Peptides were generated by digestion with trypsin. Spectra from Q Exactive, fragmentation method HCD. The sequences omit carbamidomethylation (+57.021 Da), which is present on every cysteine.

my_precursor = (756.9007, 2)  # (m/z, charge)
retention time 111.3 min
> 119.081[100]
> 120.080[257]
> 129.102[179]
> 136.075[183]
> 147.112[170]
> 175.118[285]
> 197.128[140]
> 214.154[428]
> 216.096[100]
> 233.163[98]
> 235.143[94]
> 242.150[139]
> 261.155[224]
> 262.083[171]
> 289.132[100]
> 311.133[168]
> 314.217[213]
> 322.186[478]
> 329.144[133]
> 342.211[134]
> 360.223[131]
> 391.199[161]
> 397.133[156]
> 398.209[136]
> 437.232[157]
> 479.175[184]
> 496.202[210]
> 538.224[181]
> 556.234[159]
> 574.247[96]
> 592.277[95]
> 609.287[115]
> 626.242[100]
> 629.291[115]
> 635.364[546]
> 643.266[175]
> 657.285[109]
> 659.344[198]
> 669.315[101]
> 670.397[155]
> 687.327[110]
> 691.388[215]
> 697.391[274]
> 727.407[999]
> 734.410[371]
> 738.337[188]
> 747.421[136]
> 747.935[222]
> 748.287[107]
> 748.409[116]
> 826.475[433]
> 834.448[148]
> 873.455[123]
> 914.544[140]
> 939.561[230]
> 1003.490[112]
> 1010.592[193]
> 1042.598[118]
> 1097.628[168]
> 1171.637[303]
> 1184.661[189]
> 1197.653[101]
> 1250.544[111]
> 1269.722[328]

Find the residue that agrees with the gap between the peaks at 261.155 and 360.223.
The residue mass of valine (V) is 99.068, which matches the gap of 99.068.

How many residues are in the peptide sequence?
The peptide is 15 residues long.

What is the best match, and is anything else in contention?
EAQSSALVGPNVVNK (confidence 99%)

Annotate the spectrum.
y1 (147.112), y2 (261.155), y3 (360.223), y7 (727.407), y8 (826.475), y9 (939.561), y10 (1010.592), y11 (1097.628), y12 (1184.661), b3 (329.144), b6 (574.247), b7 (687.327), y1-H2O (129.102), y3-H2O (342.211), b3-H2O (311.133), b6-H2O (556.234), b7-H2O (669.315)

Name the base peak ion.
The annotation at m/z 727.407 is y7, which stands for the last 7 residues (GPNVVNK), charge 1+.

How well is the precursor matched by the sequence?
From the calculated m/z, 756.9045, an error of -5.0 ppm follows.